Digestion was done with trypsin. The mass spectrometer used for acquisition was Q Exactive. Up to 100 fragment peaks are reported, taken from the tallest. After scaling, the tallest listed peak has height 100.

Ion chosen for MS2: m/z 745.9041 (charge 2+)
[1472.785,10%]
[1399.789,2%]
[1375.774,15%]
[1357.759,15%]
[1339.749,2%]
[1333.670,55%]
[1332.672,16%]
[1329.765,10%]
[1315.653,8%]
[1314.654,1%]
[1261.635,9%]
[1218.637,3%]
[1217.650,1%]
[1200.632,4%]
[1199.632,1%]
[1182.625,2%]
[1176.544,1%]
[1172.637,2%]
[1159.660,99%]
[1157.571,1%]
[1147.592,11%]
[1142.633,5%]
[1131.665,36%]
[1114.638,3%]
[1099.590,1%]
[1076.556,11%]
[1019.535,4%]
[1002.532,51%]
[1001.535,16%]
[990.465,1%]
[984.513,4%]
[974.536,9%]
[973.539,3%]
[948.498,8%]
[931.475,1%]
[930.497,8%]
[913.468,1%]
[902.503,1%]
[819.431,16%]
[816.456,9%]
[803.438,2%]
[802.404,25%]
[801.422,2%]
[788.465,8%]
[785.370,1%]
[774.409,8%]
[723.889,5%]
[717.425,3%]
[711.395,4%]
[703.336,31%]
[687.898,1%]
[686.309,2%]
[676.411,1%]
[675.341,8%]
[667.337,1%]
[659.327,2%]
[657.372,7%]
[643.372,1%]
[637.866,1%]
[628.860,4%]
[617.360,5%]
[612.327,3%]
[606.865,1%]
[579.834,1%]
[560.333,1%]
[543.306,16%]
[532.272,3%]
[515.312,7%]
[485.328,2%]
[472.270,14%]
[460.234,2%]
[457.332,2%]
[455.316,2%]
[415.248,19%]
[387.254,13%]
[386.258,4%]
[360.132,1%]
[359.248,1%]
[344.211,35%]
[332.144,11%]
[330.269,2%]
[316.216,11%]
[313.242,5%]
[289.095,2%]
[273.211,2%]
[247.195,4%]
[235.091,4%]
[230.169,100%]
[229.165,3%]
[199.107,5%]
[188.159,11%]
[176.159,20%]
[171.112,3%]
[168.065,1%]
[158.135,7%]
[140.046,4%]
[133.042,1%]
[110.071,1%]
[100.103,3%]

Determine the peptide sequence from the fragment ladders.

From precursor m/z 745.9041 and charge 2+, the neutral mass comes to 1489.794 Da.

y series from the C-terminal end, starting value H2O + H+ (19.018):
y2 235.091: +216.073 = a mass that would fit D + T, or E + S
y3 332.144: +97.053 = P
y5 788.465: +456.321 = a mass that would fit K(+229.16) + V
y6 948.498: +160.033 = C(+57.02)
y7 1019.535: +71.037 = A
y8 1076.556: +57.021 = G
y9 1147.592: +71.036 = A
Gap between the last y ion and the whole peptide (MH+): 343.21 = N with the terminal +229.16

Start at 1.007 (a proton) and follow the b series from the N-terminus:
b1 344.211: +343.204 = N with the terminal +229.16
b2 415.248: +71.037 = A
b3 472.270: +57.022 = G
b4 543.306: +71.036 = A
b5 703.336: +160.030 = C(+57.02)
b6 802.404: +99.068 = V
b7 1159.660: +357.256 = K(+229.16)
b9 1357.759: +198.099 = a mass that would fit P + T
Last b ion to MH+ minus water: 115.03 = D

From b 1357.759, y 235.091 and the neutral mass: 101.04 = T

The sequence assigned to this spectrum is [TMT6plex]-NAGAC[Carbamidomethyl]VK[TMT6plex]PTD, and its computed mass is 1489.796 Da.

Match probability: 99%
Peak annotations: 235.091: y2, 332.144: y3, 788.465: y5, 948.498: y6, 1019.535: y7, 1076.556: y8, 1147.592: y9, 344.211: b1, 415.248: b2, 472.270: b3, 543.306: b4, 703.336: b5, 802.404: b6, 1159.660: b7, 628.860: b8++, 1357.759: b9, 931.475: y6-NH3, 686.309: b5-NH3, 785.370: b6-NH3, 1142.633: b7-NH3, 1339.749: b9-H2O, 316.216: a1, 387.254: a2, 515.312: a4, 675.341: a5, 774.409: a6, 1131.665: a7, 1329.765: a9, 171.112: int. PT-CO, 199.107: int. PT, 289.095: int. GAC[Carbamidomethyl], 360.132: int. AGAC[Carbamidomethyl], 455.316: int. K[TMT6plex]P, 457.332: int. VK[TMT6plex], 617.360: int. C[Carbamidomethyl]VK[TMT6plex], 133.042: imm(C(cam)), 230.169: tag ion